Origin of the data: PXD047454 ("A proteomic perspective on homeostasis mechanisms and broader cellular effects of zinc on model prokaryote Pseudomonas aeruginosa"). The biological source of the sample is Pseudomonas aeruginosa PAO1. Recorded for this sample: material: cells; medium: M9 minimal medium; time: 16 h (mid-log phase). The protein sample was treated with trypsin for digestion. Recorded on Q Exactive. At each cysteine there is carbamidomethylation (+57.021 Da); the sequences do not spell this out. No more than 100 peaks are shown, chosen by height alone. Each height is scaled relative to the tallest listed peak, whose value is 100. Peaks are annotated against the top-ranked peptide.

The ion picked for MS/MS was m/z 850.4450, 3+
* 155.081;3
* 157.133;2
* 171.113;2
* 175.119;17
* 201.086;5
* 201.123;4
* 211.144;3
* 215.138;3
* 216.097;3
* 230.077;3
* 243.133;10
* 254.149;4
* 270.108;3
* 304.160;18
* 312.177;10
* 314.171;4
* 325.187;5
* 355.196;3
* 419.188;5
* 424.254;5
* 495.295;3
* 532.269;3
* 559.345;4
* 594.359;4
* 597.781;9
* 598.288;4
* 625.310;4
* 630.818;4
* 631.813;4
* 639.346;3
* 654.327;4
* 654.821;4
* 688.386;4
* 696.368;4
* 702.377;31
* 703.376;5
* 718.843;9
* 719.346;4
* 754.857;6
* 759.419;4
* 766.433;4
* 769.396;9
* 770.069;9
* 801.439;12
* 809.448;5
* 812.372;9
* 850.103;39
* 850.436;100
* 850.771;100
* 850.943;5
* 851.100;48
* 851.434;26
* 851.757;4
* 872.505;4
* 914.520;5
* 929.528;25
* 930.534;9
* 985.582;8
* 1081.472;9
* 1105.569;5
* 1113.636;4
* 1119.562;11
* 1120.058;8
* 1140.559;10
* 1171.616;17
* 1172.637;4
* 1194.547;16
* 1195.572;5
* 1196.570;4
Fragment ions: 270.11 (internal-PDG), 314.17 (internal-LEA), 559.35 (y5), 597.78 (b11^2+), 598.29 (b11^2+ isotope), 654.33 (b12^2+), 688.39 (y6), 718.84 (b13^2+), 719.35 (b13^2+ isotope), 759.42 (y7), 812.37 (b7), 872.51 (y8), 929.53 (y9), 930.53 (y9 isotope), 1081.47 (b10), 1113.64 (y11), 1194.55 (b11)
Best hit: RPEPCATPDGLLEALGIAEAEVLK [90%]
Modifications: only the fixed ones
Elemental formula: C111H185N29O37S
Monoisotopic mass: 2548.3207 Da
Precursor error: -2.9 ppm
Bonds covered: 10 of 23
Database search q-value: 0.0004
Measured neutral mass: 2548.313 Da
Order taken from the database: R1-T7, P8-G10, A14-L15, A20-K24